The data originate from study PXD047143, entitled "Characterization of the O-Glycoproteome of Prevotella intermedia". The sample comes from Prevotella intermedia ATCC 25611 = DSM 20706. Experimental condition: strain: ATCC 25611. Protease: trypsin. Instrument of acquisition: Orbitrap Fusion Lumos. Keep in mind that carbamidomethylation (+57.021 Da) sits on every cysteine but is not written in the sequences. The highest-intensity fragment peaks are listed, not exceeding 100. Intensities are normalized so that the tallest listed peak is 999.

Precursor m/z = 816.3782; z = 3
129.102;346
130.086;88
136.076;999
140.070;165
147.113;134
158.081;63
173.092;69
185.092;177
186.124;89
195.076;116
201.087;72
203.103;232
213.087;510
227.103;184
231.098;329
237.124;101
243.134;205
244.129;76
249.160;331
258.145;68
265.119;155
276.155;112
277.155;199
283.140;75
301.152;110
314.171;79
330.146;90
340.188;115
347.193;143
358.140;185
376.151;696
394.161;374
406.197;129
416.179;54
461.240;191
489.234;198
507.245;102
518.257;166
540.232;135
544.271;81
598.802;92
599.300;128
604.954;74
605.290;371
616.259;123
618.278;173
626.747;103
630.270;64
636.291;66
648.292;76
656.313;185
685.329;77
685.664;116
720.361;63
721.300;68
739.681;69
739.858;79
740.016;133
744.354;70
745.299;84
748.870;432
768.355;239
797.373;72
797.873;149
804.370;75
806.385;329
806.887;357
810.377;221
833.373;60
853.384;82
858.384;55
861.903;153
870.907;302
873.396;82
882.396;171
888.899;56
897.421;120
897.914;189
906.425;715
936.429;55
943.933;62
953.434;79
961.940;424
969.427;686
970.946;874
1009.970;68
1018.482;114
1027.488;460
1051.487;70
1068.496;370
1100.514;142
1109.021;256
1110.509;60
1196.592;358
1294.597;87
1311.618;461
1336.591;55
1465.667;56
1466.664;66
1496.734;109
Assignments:
| m/z | ion |
|---|---|
| 129.10 | y1-18 |
| 130.09 | y1-17 |
| 136.08 | immonium Y |
| 147.11 | y1 |
| 173.09 | EA-28 internal |
| 186.12 | GK internal |
| 201.09 | EA internal |
| 203.10 | a2 |
| 213.09 | b2-18 |
| 231.10 | b2 |
| 237.12 | TY-28 internal |
| 243.13 | LE internal |
| 244.13 | KD internal |
| 249.16 | YL-28 internal |
| 258.15 | y2-18 |
| 265.12 | TY internal |
| 276.16 | y2 |
| 277.16 | YL internal |
| 301.15 | N[Deamidated]GK internal |
| 314.17 | LEA internal |
| 347.19 | y3 |
| 376.15 | b3-18 |
| 394.16 | b3 |
| 406.20 | YLE internal |
| 416.18 | N[Deamidated]GKD internal |
| 461.24 | y4 |
| 489.23 | b4-18 |
| 507.25 | b4 |
| 518.26 | y5 |
| 598.80 | y11(2+) |
| 599.30 | y11(2+) M+1 |
| 605.29 | y6 |
| 618.28 | b5-18 |
| 636.29 | b5 |
| 656.31 | y12(2+) |
| 685.33 | y19(3+) |
| 685.66 | y19(3+) M+1 |
| 720.36 | y13(2+) |
| 739.68 | y20(3+) |
| 739.86 | b13(2+) |
| 740.02 | y20(3+) M+1 |
| 748.87 | y14(2+) |
| 768.36 | y7 |
| 797.37 | y15-18(2+) |
| 797.87 | y15-17(2+) |
| 806.39 | y15(2+) |
| 806.89 | y15(2+) M+1 |
| 810.38 | parent-18(3+) |
| 861.90 | y16-18(2+) |
| 870.91 | y16(2+) |
| 882.40 | y8 |
| 897.42 | y17-18(2+) |
| 897.91 | y17-17(2+) |
| 906.43 | y17(2+) |
| 961.94 | y18-18(2+) |
| 969.43 | y9 |
| 970.95 | y18(2+) |
| 1018.48 | y19-18(2+) |
| 1027.49 | y19(2+) |
| 1068.50 | y10 |
| 1100.51 | y20-17(2+) |
| 1109.02 | y20(2+) |
| 1196.59 | y11 |
| 1294.60 | y12-17 |
| 1311.62 | y12 |
| 1496.73 | y14 |
What it could be:
1. ETYLEAEN[Deamidated]GKDKVSNYSGNAEK	99%
Modifications: deamidation on N8
Molecular formula: C103H159N27O42
Theoretical neutral mass: 2446.1136 Da
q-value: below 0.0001
Precursor neutral mass: 2446.113 Da
Order not fixed by the main ion series: E1-T2